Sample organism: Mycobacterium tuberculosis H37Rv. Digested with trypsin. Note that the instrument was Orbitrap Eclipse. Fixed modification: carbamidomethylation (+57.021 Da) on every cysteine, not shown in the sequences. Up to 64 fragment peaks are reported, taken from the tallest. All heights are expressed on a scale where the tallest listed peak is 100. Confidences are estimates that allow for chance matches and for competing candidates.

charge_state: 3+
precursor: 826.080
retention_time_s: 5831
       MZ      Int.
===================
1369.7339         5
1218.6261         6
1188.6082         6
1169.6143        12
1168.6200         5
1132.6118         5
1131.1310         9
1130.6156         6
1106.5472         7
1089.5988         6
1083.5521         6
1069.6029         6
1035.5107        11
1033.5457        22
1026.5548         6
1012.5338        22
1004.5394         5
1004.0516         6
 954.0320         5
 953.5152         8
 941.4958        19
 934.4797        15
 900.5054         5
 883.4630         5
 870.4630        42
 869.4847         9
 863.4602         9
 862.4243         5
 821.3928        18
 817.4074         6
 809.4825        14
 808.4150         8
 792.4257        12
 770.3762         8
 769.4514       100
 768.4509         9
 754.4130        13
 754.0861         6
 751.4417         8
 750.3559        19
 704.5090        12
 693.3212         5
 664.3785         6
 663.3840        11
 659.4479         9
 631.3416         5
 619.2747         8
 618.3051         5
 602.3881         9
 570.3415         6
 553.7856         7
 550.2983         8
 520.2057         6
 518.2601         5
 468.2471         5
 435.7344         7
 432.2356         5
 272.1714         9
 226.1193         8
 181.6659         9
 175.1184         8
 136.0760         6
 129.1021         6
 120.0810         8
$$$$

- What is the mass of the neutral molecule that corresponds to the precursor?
  Multiplying (m/z − 1.00728) by 3 gives a neutral mass of 2475.218 Da.

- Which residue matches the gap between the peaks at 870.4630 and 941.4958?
  The gap equals 71.0328 and corresponds to alanine (A), which has a residue mass of 71.0371.

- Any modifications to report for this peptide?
  No, nothing to report.

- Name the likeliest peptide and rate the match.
  HLDALIEAGDAEASAAAPWQQVGR (secure, 99%)

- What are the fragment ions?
  y1 at 175.1184, b8^2 at 432.2356, y7^2 at 435.7344, b10^2 at 518.2601, b5 at 550.2983, b12^2 at 618.3051, b6 at 663.3840, b7 at 792.4257, b8 at 863.4602, y7 at 870.4630, y8 at 941.4958, y9 at 1012.5338, b10 at 1035.5107, b11 at 1106.5472

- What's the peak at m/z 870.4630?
  m/z 870.4630: y7, the last 7 residues (PWQQVGR), charge 1+.

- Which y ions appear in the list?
  y1, y7, y8 and y9.

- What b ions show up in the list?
  b5, b6, b7, b8, b10, b11 and b12.